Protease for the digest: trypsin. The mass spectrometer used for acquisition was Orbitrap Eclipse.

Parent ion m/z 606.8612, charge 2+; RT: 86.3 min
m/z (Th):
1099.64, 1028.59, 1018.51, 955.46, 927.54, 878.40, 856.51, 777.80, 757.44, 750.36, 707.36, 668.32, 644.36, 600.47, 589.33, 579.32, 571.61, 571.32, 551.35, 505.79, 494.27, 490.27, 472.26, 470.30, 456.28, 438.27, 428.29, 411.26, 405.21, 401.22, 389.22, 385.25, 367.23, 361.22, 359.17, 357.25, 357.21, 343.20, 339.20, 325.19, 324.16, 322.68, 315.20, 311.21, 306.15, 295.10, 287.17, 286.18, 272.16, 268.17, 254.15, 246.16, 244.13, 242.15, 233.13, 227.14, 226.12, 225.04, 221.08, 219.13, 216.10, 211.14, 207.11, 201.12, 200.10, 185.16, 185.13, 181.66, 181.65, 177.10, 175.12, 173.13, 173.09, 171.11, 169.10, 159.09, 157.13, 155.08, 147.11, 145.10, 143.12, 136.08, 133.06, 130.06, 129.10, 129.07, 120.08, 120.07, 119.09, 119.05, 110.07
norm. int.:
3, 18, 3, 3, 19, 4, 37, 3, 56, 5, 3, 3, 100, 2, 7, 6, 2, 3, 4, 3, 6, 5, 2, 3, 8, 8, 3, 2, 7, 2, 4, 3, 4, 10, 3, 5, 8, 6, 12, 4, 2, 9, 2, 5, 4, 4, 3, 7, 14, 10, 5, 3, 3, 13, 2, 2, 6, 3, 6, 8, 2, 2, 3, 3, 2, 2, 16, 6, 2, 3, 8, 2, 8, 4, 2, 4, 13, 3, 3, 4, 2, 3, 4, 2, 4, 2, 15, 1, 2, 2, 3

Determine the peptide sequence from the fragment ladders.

The precursor at m/z 606.8612 with charge 2+ has a neutral mass of 1211.708 Da.

y ladder from the C-terminus, baseline water + proton = 19.018:
y1 175.12: +156.10 = R
y2 246.16: +71.04 = A
y ion 644.36: +398.20 = a stretch of undetermined residues
y ion 757.44: +113.08 = L/I
y ion 856.51: +99.07 = V
y ion 927.54: +71.03 = A
y ion 1028.59: +101.05 = T
y ion 1099.64: +71.05 = A
Step from the last y ion to MH+: 113.08 = L/I

The b-ion series, read from the N-terminus, with a start of 1.007 (one proton):
b2 185.13: +184.12 = a mass that would fit A + L/I
b3 286.18: +101.05 = T
b4 357.21: +71.03 = A
b5 456.28: +99.07 = V

The steps fix LATAVL<398.20>AR, where a mass stands for residues that they leave open. Leu and Ile weigh the same, so both are written L.

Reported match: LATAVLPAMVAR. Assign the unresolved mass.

398.20 = PAMV (calculated 398.199)
Its calculated mass is 1211.706 Da, and the precursor gives 1211.708.

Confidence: 0.99
Peak assignments:
m/z 143.12: int. AV-CO
m/z 145.10: int. AT-CO
m/z 155.08: int. AT-H2O
m/z 157.13: a2+
m/z 169.10: int. PA
m/z 171.11: int. AV
m/z 173.09: int. AT
m/z 175.12: y1+
m/z 185.13: b2+
m/z 211.14: int. LP
m/z 226.12: int. ATA-H2O
m/z 244.13: int. ATA
m/z 246.16: y2+
m/z 254.15: int. TAV-H2O
m/z 268.17: b3-H2O+
m/z 272.16: int. TAV
m/z 286.18: b3+
m/z 322.68: y6++
m/z 339.20: b4-H2O+
m/z 343.20: int. ATAV
m/z 357.21: b4+
m/z 385.25: int. TAVL
m/z 428.29: a5+
m/z 438.27: b5-H2O+
m/z 456.28: b5+
m/z 505.79: y10-H2O++
m/z 551.35: b6-H2O+
m/z 644.36: y6+
m/z 757.44: y7+
m/z 856.51: y8+
m/z 927.54: y9+
m/z 1028.59: y10+
m/z 1099.64: y11+